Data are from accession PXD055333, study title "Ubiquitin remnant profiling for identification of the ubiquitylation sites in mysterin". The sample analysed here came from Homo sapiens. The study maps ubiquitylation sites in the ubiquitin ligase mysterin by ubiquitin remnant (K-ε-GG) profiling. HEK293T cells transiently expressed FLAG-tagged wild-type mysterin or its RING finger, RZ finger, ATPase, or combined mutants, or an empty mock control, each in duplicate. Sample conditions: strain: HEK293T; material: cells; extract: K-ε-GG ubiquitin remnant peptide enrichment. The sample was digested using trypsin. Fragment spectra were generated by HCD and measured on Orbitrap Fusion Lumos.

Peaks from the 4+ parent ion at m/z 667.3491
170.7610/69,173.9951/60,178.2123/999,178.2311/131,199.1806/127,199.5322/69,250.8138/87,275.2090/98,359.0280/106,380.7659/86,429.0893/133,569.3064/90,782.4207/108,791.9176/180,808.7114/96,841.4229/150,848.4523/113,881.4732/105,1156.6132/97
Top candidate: VNQVK[+114.0429]C[+57.0215]QLPESIFQVDELLHR
Posterior probability: 0.90
Elemental formula: C116H188N34O36S
Calculated monoisotopic mass: 2665.3646 Da
Error: +1.0 ppm
Matched intensity: 21%
Backbone bonds with an ion: 5 of 20
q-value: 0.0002
Source protein: E3 ISG15--protein ligase HERC5 (HERC5, Q9UII4)
Position in protein: 580-600
Order taken from the database: V1-Q7, P9-I12, F13-Q14, D16-R21
Fragment assignments:
170.7610/69 <n/a>,173.9951/60 <n/a>,178.2123/999 <n/a>,178.2311/131 <n/a>,199.1806/127 <n/a>,199.5322/69 <n/a>,250.8138/87 <n/a>,275.2090/98 <n/a>,359.0280/106 <n/a>,380.7659/86 <n/a>,429.0893/133 <n/a>,569.3064/90 <n/a>,782.4207/108 <y6>,791.9176/180 <y13^2>,808.7114/96 <n/a>,841.4229/150 <n/a>,848.4523/113 <y14^2>,881.4732/105 <y7>,1156.6132/97 <y9>